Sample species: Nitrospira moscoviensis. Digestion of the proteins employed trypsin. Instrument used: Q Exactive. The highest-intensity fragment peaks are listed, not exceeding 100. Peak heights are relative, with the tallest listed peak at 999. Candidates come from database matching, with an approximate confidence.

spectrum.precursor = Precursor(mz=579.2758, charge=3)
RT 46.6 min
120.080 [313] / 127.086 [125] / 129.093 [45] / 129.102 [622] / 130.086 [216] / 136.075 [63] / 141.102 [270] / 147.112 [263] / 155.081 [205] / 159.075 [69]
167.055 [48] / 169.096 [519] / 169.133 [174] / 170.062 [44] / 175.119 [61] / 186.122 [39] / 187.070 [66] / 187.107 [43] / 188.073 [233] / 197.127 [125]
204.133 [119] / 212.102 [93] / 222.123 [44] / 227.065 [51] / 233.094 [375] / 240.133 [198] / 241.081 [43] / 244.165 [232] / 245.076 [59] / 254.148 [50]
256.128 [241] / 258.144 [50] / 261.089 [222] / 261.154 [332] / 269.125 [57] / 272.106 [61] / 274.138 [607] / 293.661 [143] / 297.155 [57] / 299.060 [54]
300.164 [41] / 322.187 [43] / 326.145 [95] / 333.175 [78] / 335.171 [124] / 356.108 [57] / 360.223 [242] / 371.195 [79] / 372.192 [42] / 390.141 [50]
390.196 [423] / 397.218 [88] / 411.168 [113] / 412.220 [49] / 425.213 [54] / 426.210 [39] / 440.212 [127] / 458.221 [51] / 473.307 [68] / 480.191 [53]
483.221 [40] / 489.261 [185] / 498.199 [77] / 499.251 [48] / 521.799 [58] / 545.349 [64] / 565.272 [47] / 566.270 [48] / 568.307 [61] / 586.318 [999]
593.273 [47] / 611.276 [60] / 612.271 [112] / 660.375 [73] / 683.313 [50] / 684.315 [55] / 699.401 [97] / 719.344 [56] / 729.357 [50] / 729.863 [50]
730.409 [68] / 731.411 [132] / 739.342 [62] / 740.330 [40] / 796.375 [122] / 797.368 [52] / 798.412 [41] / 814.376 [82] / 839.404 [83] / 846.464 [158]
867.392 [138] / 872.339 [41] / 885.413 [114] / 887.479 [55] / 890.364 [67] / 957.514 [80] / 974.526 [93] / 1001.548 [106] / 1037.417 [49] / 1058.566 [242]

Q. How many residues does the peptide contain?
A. A total of 15 residues.

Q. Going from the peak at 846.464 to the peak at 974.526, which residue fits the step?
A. The separation is 128.062, consistent with glutamine (Q) at residue mass 128.059.

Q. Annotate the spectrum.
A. 120.080 immonium F, 129.102 y1-H2O, 130.086 y1-NH3, 147.112 y1, 233.094 a2, 254.148 int PVG, 258.144 y2-H2O, 261.089 b2, 293.661 y6++, 333.175 y3, 390.196 y4, 440.212 int PVGGE, 489.261 y5, 568.307 y6-H2O, 586.318 y6, 699.401 y7, 729.357 y13-H2O++, 729.863 y13-H2O++ isotope, 846.464 y8, 872.339 b7-H2O, 974.526 y9, 1037.417 b8

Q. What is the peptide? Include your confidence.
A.
1. MEEDEKQFLPVGGEK | firm
Looks chimeric with: QPAMSLEGAPAS, 2+, precursor 579.77. Ions: 274.138 y3, 297.155 b3, 814.376 b8, 885.413 b9